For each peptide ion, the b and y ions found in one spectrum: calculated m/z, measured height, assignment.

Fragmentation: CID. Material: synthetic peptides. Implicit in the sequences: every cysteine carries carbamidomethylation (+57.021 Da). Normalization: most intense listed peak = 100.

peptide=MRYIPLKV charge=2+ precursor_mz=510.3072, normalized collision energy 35
1. 246.1812 11% <y(2)>
2. 282.6518 1% <b(4)++>
3. 288.1489 1% <b(2)>
4. 331.1782 4% <b(5)++>
5. 359.2653 1% <y(3)>
6. 387.7202 1% <b(6)++>
7. 444.7869 1% <y(7)++>
8. 451.7677 6% <b(7)++>
9. 456.3181 14% <y(4)>
10. 564.2963 38% <b(4)>
11. 569.4021 1% <y(5)>
12. 661.3490 1% <b(5)>
13. 732.4655 1% <y(6)>
14. 774.4331 100% <b(6)>
15. 888.5665 1% <y(7)>
16. 902.5281 4% <b(7)>

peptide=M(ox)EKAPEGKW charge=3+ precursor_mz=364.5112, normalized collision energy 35
1. 167.0997 3% <y(2)++>
2. 195.6104 1% <y(3)++>
3. 203.0938 2% <b(3)++>
4. 205.0972 25% <y(1)>
5. 238.6123 5% <b(4)++>
6. 260.1317 4% <y(4)++>
7. 277.0853 6% <b(2)>
8. 287.1387 20% <b(5)++>
9. 308.6581 100% <y(5)++>
10. 333.1921 11% <y(2)>
11. 351.6600 91% <b(6)++>
12. 390.2136 62% <y(3)>
13. 405.1802 8% <b(3)>
14. 408.2242 45% <y(7)++>
15. 444.2182 26% <b(8)++>
16. 472.7455 27% <y(8)++>
17. 476.2173 39% <b(4)>
18. 519.2562 21% <y(4)>
19. 573.2701 2% <b(5)>
20. 616.3090 10% <y(5)>
21. 687.3461 4% <y(6)>
22. 702.3127 2% <b(6)>
23. 759.3342 1% <b(7)>

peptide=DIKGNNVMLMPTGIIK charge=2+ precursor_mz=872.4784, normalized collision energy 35
1. 260.1969 4% <y(2)>
2. 357.2133 4% <b(3)>
3. 373.2809 3% <y(3)>
4. 414.2347 5% <b(4)>
5. 430.3024 6% <y(4)>
6. 493.2604 4% <b(9)++>
7. 502.2876 2% <y(9)++>
8. 528.2776 6% <b(5)>
9. 531.3501 6% <y(5)>
10. 607.3070 4% <b(11)++>
11. 628.4028 92% <y(6)>
12. 642.3206 10% <b(6)>
13. 686.3416 7% <b(13)++>
14. 694.3754 6% <y(13)++>
15. 741.3890 35% <b(7)>
16. 742.8836 14% <b(14)++>
17. 758.4229 100% <y(14)++>
18. 759.4433 60% <y(7)>
19. 799.4257 10% <b(15)++>
20. 814.9650 91% <y(15)++>
21. 872.4294 1% <b(8)>
22. 985.5135 18% <b(9)>
23. 1003.5679 70% <y(9)>
24. 1102.6362 20% <y(10)>
25. 1116.5540 50% <b(10)>
26. 1213.6068 7% <b(11)>
27. 1216.6792 13% <y(11)>
28. 1314.6544 6% <b(12)>
29. 1330.7222 10% <y(12)>
30. 1371.6759 5% <b(13)>
31. 1387.7437 53% <y(13)>
32. 1484.7600 14% <b(14)>
33. 1515.8386 3% <y(14)>
34. 1597.8440 11% <b(15)>

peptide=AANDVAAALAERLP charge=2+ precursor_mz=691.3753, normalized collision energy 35
1. 229.1547 2% <y(2)>
2. 257.1244 1% <b(3)>
3. 372.1514 1% <b(4)>
4. 385.2320 3% <y(7)++>
5. 385.2558 3% <y(3)>
6. 420.7505 1% <y(8)++>
7. 456.2691 1% <y(9)++>
8. 471.2198 2% <b(5)>
9. 505.8033 1% <y(10)++>
10. 514.2984 5% <y(4)>
11. 542.2569 2% <b(6)>
12. 563.3168 4% <y(11)++>
13. 577.3016 100% <b(12)++>
14. 585.3355 7% <y(5)>
15. 613.2940 2% <b(7)>
16. 620.3383 12% <y(12)++>
17. 633.8437 57% <b(13)++>
18. 684.3311 1% <b(8)>
19. 698.4196 3% <y(6)>
20. 769.4567 3% <y(7)>
21. 797.4152 6% <b(9)>
22. 840.4938 2% <y(8)>
23. 868.4523 5% <b(10)>
24. 911.5309 3% <y(9)>
25. 997.4949 3% <b(11)>
26. 1010.5993 1% <y(10)>
27. 1125.6262 1% <y(11)>
28. 1153.5961 14% <b(12)>
29. 1239.6692 1% <y(12)>
30. 1266.6801 28% <b(13)>

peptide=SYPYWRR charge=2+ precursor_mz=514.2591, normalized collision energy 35
1. 175.1190 53% <y(1)>
2. 251.1026 5% <b(2)>
3. 331.2201 1% <y(2)>
4. 348.1554 2% <b(3)>
5. 389.2114 100% <y(5)++>
6. 427.2032 2% <b(6)++>
7. 470.7430 14% <y(6)++>
8. 511.2187 1% <b(4)>
9. 517.2994 1% <y(3)>
10. 680.3627 5% <y(4)>
11. 697.2980 3% <b(5)>
12. 777.4155 16% <y(5)>
13. 853.3992 13% <b(6)>
14. 940.4788 1% <y(6)>

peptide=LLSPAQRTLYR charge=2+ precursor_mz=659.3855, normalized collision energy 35
1. 227.1754 20% <b(2)>
2. 314.2074 14% <b(3)>
3. 338.1823 15% <y(2)>
4. 354.7112 2% <y(5)++>
5. 383.7321 1% <b(7)++>
6. 411.2602 3% <b(4)>
7. 418.7405 4% <y(6)++>
8. 434.2560 3% <b(8)++>
9. 451.2664 18% <y(3)>
10. 454.2591 3% <y(7)++>
11. 482.2973 8% <b(5)>
12. 490.7980 1% <b(9)++>
13. 502.7854 77% <y(8)++>
14. 546.3015 72% <y(9)++>
15. 552.3140 40% <y(4)>
16. 602.8435 27% <y(10)++>
17. 610.3559 3% <b(6)>
18. 708.4152 5% <y(5)>
19. 766.4570 19% <b(7)>
20. 836.4737 2% <y(6)>
21. 867.5047 10% <b(8)>
22. 907.5108 3% <y(7)>
23. 980.5887 23% <b(9)>
24. 1004.5636 12% <y(8)>
25. 1091.5956 7% <y(9)>
26. 1143.6521 100% <b(10)>
27. 1204.6797 1% <y(10)>

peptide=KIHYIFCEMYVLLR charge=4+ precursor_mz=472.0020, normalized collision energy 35
1. 144.6051 1% <y(2)++>
2. 175.1190 4% <y(1)>
3. 181.4410 1% <b(4)+++>
4. 190.1263 1% <b(3)++>
5. 201.1472 4% <y(3)++>
6. 219.1357 1% <b(5)+++>
7. 242.1863 1% <b(2)>
8. 250.6814 9% <y(4)++>
9. 268.1585 1% <b(6)+++>
10. 271.6579 1% <b(4)++>
11. 288.2030 16% <y(2)>
12. 321.5021 1% <b(7)+++>
13. 328.2000 1% <b(5)++>
14. 332.2130 19% <y(5)++>
15. 379.2452 1% <b(3)>
16. 401.2871 50% <y(3)>
17. 401.7342 50% <b(6)++>
18. 408.1964 8% <b(9)+++>
19. 462.2546 1% <y(7)++>
20. 462.5509 14% <b(10)+++>
21. 481.7495 3% <b(7)++>
22. 500.3555 44% <y(4)>
23. 542.2699 1% <y(8)++>
24. 542.3085 1% <b(4)>
25. 546.2708 72% <b(8)++>
26. 548.6073 1% <y(12)+++>
27. 586.3019 5% <y(13)+++>
28. 611.7910 100% <b(9)++>
29. 615.8041 2% <y(9)++>
30. 655.3926 1% <b(5)>
31. 663.4188 33% <y(5)>
32. 672.3461 1% <y(10)++>
33. 693.3227 87% <b(10)++>
34. 742.8569 24% <b(11)++>
35. 753.8778 1% <y(11)++>
36. 794.4593 1% <y(6)>
37. 799.3989 2% <b(12)++>
38. 802.4610 1% <b(6)>
39. 855.9409 1% <b(13)++>
40. 962.4917 1% <b(7)>
41. 1091.5343 1% <b(8)>
42. 1222.5747 1% <b(9)>

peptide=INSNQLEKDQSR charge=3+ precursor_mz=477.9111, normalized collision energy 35
1. 175.1190 1% <y(1)>
2. 228.1343 13% <b(2)>
3. 253.1219 1% <y(4)++>
4. 262.1510 2% <y(2)>
5. 315.1663 1% <b(3)>
6. 317.1694 6% <y(5)++>
7. 381.6907 4% <y(6)++>
8. 390.2096 5% <y(3)>
9. 429.2092 2% <b(4)>
10. 438.2327 6% <y(7)++>
11. 464.2484 1% <b(8)++>
12. 502.2620 3% <y(8)++>
13. 505.2365 5% <y(4)>
14. 521.7618 2% <b(9)++>
15. 557.2678 1% <b(5)>
16. 559.2834 6% <y(9)++>
17. 585.7911 1% <b(10)++>
18. 602.7994 90% <y(10)++>
19. 629.3071 1% <b(11)++>
20. 633.3315 2% <y(5)>
21. 659.8209 100% <y(11)++>
22. 670.3519 1% <b(6)>
23. 762.3741 1% <y(6)>
24. 799.3945 1% <b(7)>
25. 875.4581 1% <y(7)>
26. 927.4894 1% <b(8)>
27. 1003.5167 1% <y(8)>
28. 1042.5164 1% <b(9)>
29. 1204.5917 1% <y(10)>

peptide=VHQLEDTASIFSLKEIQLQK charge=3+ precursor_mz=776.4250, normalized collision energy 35
1. 237.1346 11% <b(2)>
2. 258.6606 1% <y(4)++>
3. 275.1714 1% <y(2)>
4. 304.1635 1% <b(5)++>
5. 315.2027 1% <y(5)++>
6. 361.6770 1% <b(6)++>
7. 365.1932 9% <b(3)>
8. 379.7240 1% <y(6)++>
9. 388.2554 2% <y(3)>
10. 412.2009 1% <b(7)++>
11. 443.7715 1% <y(7)++>
12. 447.7194 1% <b(8)++>
13. 478.2773 2% <b(4)>
14. 491.2354 1% <b(9)++>
15. 500.3135 1% <y(8)++>
16. 516.3140 2% <y(4)>
17. 543.8295 1% <y(9)++>
18. 607.3198 2% <b(5)>
19. 617.3637 3% <y(10)++>
20. 621.3117 1% <b(11)++>
21. 629.3981 3% <y(5)>
22. 664.8277 1% <b(12)++>
23. 717.4218 2% <y(12)++>
24. 721.3698 1% <b(13)++>
25. 722.3468 3% <b(6)>
26. 752.9403 2% <y(13)++>
27. 758.4407 11% <y(6)>
28. 803.4642 9% <y(14)++>
29. 823.3945 2% <b(7)>
30. 849.9385 3% <b(15)++>
31. 860.9776 10% <y(15)++>
32. 886.5356 5% <y(7)>
33. 894.4316 2% <b(8)>
34. 906.4805 2% <b(16)++>
35. 925.4989 22% <y(16)++>
36. 970.5098 4% <b(17)++>
37. 981.4636 1% <b(9)>
38. 982.0410 54% <y(17)++>
39. 999.6197 2% <y(8)>
40. 1027.0519 2% <b(18)++>
41. 1046.0702 100% <y(18)++>
42. 1086.6517 4% <y(9)>
43. 1091.0812 5% <b(19)++>
44. 1094.5476 1% <b(10)>
45. 1114.5997 1% <y(19)++>
46. 1233.7201 4% <y(10)>
47. 1241.6161 2% <b(11)>
48. 1328.6481 1% <b(12)>
49. 1346.8042 1% <y(11)>
50. 1433.8362 1% <y(12)>
51. 1441.7322 1% <b(13)>
52. 1504.8734 1% <y(13)>
53. 1569.8271 1% <b(14)>
54. 1605.9210 1% <y(14)>
55. 1720.9480 1% <y(15)>
56. 1811.9537 1% <b(16)>
57. 1963.0746 1% <y(17)>

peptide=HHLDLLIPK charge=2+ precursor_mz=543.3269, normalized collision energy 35
1. 244.1656 44% <y(2)>
2. 252.1217 1% <b(4)++>
3. 275.1251 25% <b(2)>
4. 292.2125 1% <y(5)++>
5. 357.2496 4% <y(3)>
6. 365.2057 9% <b(6)++>
7. 388.2092 2% <b(3)>
8. 406.2680 3% <y(7)++>
9. 421.7478 2% <b(7)++>
10. 470.2742 3% <b(8)++>
11. 470.3337 3% <y(4)>
12. 474.7975 98% <y(8)++>
13. 503.2361 11% <b(4)>
14. 583.4178 13% <y(5)>
15. 616.3202 3% <b(5)>
16. 698.4447 9% <y(6)>
17. 729.4042 18% <b(6)>
18. 811.5287 53% <y(7)>
19. 842.4883 100% <b(7)>
20. 939.5411 1% <b(8)>
21. 948.5877 9% <y(8)>

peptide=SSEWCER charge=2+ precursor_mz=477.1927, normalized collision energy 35
1. 175.0713 33% <b(2)>
2. 175.1190 33% <y(1)>
3. 304.1139 21% <b(3)>
4. 304.1616 21% <y(2)>
5. 325.6394 3% <y(4)++>
6. 390.1607 28% <y(5)++>
7. 433.6767 18% <y(6)++>
8. 464.1922 51% <y(3)>
9. 490.1932 10% <b(4)>
10. 650.2239 100% <b(5)>
11. 650.2715 100% <y(4)>
12. 779.2665 61% <b(6)>
13. 779.3141 61% <y(5)>
14. 866.3461 5% <y(6)>

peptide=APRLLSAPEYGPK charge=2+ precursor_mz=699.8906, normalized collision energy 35
1. 244.1656 7% <y(2)>
2. 301.1870 12% <y(3)>
3. 325.1983 2% <b(3)>
4. 355.2214 1% <b(7)++>
5. 381.1951 1% <y(7)++>
6. 438.2823 2% <b(4)>
7. 464.2504 33% <y(4)>
8. 468.2691 2% <b(9)++>
9. 481.2531 1% <y(9)++>
10. 551.3664 6% <b(5)>
11. 578.3115 5% <b(11)++>
12. 593.2930 3% <y(5)>
13. 615.8457 8% <y(11)++>
14. 626.8379 6% <b(12)++>
15. 638.3984 6% <b(6)>
16. 664.3721 10% <y(12)++>
17. 690.3457 100% <y(6)>
18. 709.4355 10% <b(7)>
19. 761.3828 5% <y(7)>
20. 806.4883 1% <b(8)>
21. 848.4149 9% <y(8)>
22. 935.5309 43% <b(9)>
23. 961.4989 6% <y(9)>
24. 1074.5830 7% <y(10)>
25. 1098.5942 17% <b(10)>
26. 1155.6157 22% <b(11)>
27. 1230.6841 1% <y(11)>
28. 1252.6685 7% <b(12)>

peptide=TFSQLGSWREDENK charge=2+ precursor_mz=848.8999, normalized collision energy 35
1. 249.1234 5% <b(2)>
2. 261.1557 10% <y(2)>
3. 336.1554 2% <b(3)>
4. 390.1983 13% <y(3)>
5. 464.2140 5% <b(4)>
6. 505.2253 10% <y(4)>
7. 532.2438 4% <y(8)++>
8. 532.2696 4% <b(9)++>
9. 577.2980 11% <b(5)>
10. 617.2966 9% <y(10)++>
11. 634.2679 10% <y(5)>
12. 634.3195 10% <b(6)>
13. 654.3044 2% <b(11)++>
14. 681.3259 13% <y(11)++>
15. 718.8257 3% <b(12)++>
16. 721.3515 2% <b(7)>
17. 724.8419 90% <y(12)++>
18. 790.3690 20% <y(6)>
19. 798.3761 18% <y(13)++>
20. 907.4308 2% <b(8)>
21. 976.4483 22% <y(7)>
22. 1063.4803 34% <y(8)>
23. 1063.5320 34% <b(9)>
24. 1120.5018 100% <y(9)>
25. 1192.5746 20% <b(10)>
26. 1233.5858 31% <y(10)>
27. 1307.6014 65% <b(11)>
28. 1361.6444 4% <y(11)>
29. 1436.6440 46% <b(12)>
30. 1448.6764 11% <y(12)>
31. 1550.6870 17% <b(13)>

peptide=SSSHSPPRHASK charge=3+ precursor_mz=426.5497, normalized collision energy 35
1. 147.1128 9% <y(1)>
2. 175.0713 11% <b(2)>
3. 234.1448 2% <y(2)>
4. 299.6746 4% <y(5)++>
5. 348.2010 100% <y(6)++>
6. 396.7274 51% <y(7)++>
7. 399.1623 13% <b(4)>
8. 418.7041 40% <b(8)++>
9. 440.2434 31% <y(8)++>
10. 442.2408 1% <y(4)>
11. 486.1943 16% <b(5)>
12. 487.2336 18% <b(9)++>
13. 508.7729 33% <y(9)++>
14. 522.7521 14% <b(10)++>
15. 552.2889 85% <y(10)++>
16. 566.2681 89% <b(11)++>
17. 792.4475 18% <y(7)>
18. 879.4796 2% <y(8)>